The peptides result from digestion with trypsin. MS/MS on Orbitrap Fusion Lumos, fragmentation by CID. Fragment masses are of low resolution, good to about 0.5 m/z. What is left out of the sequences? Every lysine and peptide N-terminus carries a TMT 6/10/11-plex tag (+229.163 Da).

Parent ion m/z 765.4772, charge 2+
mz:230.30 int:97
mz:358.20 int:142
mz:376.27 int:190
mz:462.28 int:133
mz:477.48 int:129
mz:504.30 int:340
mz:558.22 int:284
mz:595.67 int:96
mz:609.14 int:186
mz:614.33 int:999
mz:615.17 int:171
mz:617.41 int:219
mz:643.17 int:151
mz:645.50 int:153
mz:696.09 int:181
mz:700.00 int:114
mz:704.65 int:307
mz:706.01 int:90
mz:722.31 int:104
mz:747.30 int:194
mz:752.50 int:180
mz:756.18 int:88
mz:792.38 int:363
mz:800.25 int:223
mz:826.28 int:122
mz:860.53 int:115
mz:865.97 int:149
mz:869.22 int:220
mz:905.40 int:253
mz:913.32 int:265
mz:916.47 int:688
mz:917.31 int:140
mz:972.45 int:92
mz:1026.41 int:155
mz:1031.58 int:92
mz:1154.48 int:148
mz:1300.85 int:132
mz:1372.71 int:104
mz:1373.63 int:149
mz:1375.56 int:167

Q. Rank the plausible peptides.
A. GVLDWLIQK (very high, 99%)

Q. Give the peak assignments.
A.
376.27  y1
504.30  y2
617.41  y3
916.47  y5
1031.58  y6
614.33  b4
800.25  b5
913.32  b6
1026.41  b7
1154.48  b8
358.20  a2 or y1-H2O
756.18  parent-H2O++
615.17  b4 13C
917.31  y5 13C

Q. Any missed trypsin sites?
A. Zero missed sites.

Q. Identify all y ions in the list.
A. y1, y2, y3, y5 and y6.